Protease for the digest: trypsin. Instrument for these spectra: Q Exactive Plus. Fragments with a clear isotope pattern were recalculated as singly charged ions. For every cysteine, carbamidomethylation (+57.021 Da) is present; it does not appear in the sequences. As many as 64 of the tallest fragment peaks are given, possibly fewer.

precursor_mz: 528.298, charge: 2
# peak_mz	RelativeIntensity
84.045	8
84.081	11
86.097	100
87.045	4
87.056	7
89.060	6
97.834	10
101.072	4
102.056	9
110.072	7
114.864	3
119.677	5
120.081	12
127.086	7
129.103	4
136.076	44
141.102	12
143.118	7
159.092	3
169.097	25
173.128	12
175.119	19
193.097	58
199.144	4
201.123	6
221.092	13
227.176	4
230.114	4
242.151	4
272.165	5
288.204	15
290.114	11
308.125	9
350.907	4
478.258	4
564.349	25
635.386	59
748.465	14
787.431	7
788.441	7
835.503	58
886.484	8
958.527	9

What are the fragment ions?
175.12 → y1
288.20 → y2
564.35 → y4
635.39 → y5
748.47 → y6
835.50 → y7
221.09 → b2
308.13 → b3
290.11 → b3-H2O
193.10 → a2
173.13 → int(SL-CO)
201.12 → int(SL)
227.18 → int(LL)
86.10 → imm L/I
136.08 → imm Y

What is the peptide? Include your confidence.
GYSLAYLLR, probability 99%